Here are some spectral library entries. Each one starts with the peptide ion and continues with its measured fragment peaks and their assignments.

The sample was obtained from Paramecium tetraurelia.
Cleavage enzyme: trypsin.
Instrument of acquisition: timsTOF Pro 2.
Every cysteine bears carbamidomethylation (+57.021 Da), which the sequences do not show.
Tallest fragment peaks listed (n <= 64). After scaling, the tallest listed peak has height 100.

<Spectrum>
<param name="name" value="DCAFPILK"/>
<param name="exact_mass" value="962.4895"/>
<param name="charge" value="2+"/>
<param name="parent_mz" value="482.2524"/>
<mz>70.066 72.081 75.340 77.578 84.045 84.081 86.097 88.008 88.040 120.081 129.102 129.638 130.086 133.061 136.075 147.112 159.076 159.112 183.149 185.056 187.143 196.917 211.143 214.480 256.092 260.196 276.064 290.085 292.077 324.228 384.914 402.924 415.735 470.332 617.401 688.436 883.411</mz>
<intensity>30 15 6 6 11 15 97 6 15 71 37 7 26 100 10 25 16 7 10 11 6 7 15 11 31 14 32 10 8 11 58 35 10 45 24 57 16</intensity>
<ann>"imm. P" "" "" "" "" "imm. K-NH3" "imm. L/I" "" "a1" "imm. F" "y1-H2O" "" "y1-NH3" "" "" "y1" "" "" "internal PI-CO" "" "" "" "internal PI" "" "" "y2" "b2" "" "" "internal PIL" "" "" "" "y4" "y5" "y6" ""</ann>
</Spectrum>
Probability correct: 99%

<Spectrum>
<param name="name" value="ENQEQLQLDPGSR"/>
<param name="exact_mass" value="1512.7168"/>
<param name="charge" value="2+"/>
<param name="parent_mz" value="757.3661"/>
<mz>156.394 197.561 226.081 242.151 250.250 285.683 354.139 386.167 416.224 483.181 531.248 644.335 658.791 772.392 779.359 885.473 1013.536 1125.546 1142.585</mz>
<intensity>2 2 4 3 3 2 6 4 100 6 14 13 4 23 5 21 30 5 15</intensity>
<ann>"" "" "b2-H2O" "internal QL" "" "" "b3-H2O" "internal QEQ" "y4" "b4-H2O" "y5" "y6" "" "y7" "" "y8" "y9" "y10-NH3" "y10"</ann>
</Spectrum>
Probability correct: 99%

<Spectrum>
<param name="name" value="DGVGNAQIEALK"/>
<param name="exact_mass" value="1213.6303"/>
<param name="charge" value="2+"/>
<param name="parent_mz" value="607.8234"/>
<mz>84.081 86.097 97.474 101.071 120.081 127.087 129.102 130.086 136.075 146.143 147.112 149.045 177.156 183.148 185.164 200.140 201.783 213.161 215.139 221.084 225.042 227.021 233.163 235.142 239.094 244.129 260.197 299.060 331.232 460.276 494.240 558.285 678.179 683.399 701.411 762.429 854.456 886.500 943.514 1089.373</mz>
<intensity>9 94 12 7 26 8 16 12 15 7 32 7 8 12 9 10 7 7 9 8 41 6 10 8 43 14 9 10 12 14 10 43 10 12 12 13 11 12 100 12</intensity>
<ann>"imm. K-NH3" "imm. L/I" "" "imm. Q" "" "" "y1-H2O" "y1-NH3" "" "" "y1" "" "" "" "" "" "" "" "" "" "" "" "" "" "" "a3" "y2" "" "y3" "y4" "" "" "" "y6-H2O" "y6" "" "" "y8" "y9" ""</ann>
</Spectrum>
Probability correct: 99%

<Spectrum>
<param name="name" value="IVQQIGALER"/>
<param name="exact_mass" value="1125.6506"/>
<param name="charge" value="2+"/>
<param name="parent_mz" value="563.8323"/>
<mz>84.045 84.081 85.377 86.097 86.934 101.071 115.087 120.080 129.102 130.086 134.192 136.075 147.113 157.097 162.184 171.112 175.118 185.165 213.159 332.193 341.217 360.134 385.918 404.657 448.751 545.303 658.385 786.442 914.498</mz>
<intensity>14 13 7 100 7 32 10 15 20 10 9 38 14 9 8 37 11 59 20 16 14 9 20 10 23 95 59 55 59</intensity>
<ann>"imm. E-H2O" "" "" "imm. L/I" "" "imm. Q" "" "" "" "" "" "" "" "" "" "internal IG" "y1" "a2" "b2" "" "b3" "" "" "" "y8-H2O++" "y5" "y6" "y7" "y8"</ann>
</Spectrum>
Probability correct: 99%

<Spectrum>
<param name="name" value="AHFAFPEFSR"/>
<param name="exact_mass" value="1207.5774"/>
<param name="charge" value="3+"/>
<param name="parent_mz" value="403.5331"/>
<mz>84.081 86.097 88.015 110.072 120.081 129.102 136.075 138.381 147.113 164.405 175.118 178.379 181.066 190.734 193.817 202.388 209.103 258.087 283.145 305.045 323.056 356.169 384.167 384.911 409.219 427.202 538.260 574.275 779.845</mz>
<intensity>10 40 7 10 100 15 51 7 8 8 9 7 8 8 7 8 16 14 13 39 19 46 14 11 48 32 20 22 14</intensity>
<ann>"" "" "" "imm. H" "imm. F" "" "" "" "" "" "y1" "" "" "" "" "" "b2" "" "" "" "" "b3" "" "" "y3" "b4" "y4" "b5" ""</ann>
</Spectrum>
Probability correct: 99%